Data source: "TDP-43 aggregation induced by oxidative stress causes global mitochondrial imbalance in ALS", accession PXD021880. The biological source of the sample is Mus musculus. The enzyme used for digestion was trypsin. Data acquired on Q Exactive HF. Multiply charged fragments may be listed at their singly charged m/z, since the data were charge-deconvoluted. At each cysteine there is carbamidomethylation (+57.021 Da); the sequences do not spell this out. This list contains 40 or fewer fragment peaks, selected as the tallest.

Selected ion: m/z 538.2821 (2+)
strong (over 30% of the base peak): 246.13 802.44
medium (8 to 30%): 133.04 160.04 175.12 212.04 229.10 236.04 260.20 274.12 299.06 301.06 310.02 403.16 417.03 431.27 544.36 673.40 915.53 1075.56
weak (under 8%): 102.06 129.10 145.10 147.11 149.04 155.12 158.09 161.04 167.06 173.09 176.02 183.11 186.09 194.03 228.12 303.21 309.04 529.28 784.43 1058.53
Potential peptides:
* CLEELQKR [0.99]
Chemical formula: C44H78N14O15S; Precursor mass error: +0.4 ppm; Cleavages seen: 7 of 7; Source protein: Proteasome subunit beta type-2 (Psmb2, Q9R1P3); Taxon: Mus musculus; Measured neutral mass: 1074.550 Da; Order taken from the database: none
Marked peaks:
175.12: y1 +R
303.21: y2 +K
431.27: y3 +Q
544.36: y4 +L
673.40: y5 +E
802.44: y6 +E
915.53: y7 +L
274.12: b2 +CL
403.16: b3 +E
158.09: y1-NH3
784.43: y6-H2O
133.04: a1
246.13: a2
529.28: parent-H2O++
1075.56: parent
102.06: imm E